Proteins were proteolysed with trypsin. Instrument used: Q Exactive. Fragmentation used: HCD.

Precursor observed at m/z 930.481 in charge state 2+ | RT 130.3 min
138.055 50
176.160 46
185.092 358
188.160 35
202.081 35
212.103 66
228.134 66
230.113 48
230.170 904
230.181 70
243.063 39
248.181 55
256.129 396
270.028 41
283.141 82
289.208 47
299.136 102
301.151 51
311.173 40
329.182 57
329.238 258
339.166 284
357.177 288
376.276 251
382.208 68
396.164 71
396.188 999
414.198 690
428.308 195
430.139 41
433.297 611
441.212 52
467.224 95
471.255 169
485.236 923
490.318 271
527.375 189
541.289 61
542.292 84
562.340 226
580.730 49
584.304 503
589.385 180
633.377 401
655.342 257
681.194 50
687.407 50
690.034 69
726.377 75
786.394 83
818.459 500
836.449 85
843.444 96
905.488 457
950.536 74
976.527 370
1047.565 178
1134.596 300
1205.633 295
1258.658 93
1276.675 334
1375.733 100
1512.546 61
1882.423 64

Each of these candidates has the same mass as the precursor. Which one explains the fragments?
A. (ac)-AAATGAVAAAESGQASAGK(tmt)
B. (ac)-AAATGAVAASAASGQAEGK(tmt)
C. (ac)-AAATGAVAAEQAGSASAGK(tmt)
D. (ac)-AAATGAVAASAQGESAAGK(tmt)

B, namely (ac)-AAATGAVAASAASGQAEGK(tmt).

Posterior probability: 90%
Peak labels: 376.276: y1, 433.297: y2, 562.340: y3, 633.377: y4, 818.459: y6, 905.488: y7, 976.527: y8, 1047.565: y9, 1134.596: y10, 1205.633: y11, 1276.675: y12, 1375.733: y13, 185.092: b2, 256.129: b3, 357.177: b4, 414.198: b5, 485.236: b6, 584.304: b7, 655.342: b8, 726.377: b9, 1258.658: y12-18, 339.166: b4-18, 396.188: b5-18, 467.224: b6-18, 228.134: a3, 329.182: a4, 212.103: internal ATG-18, 230.113: internal ATG, 301.151: internal AATG, 230.170: tag ion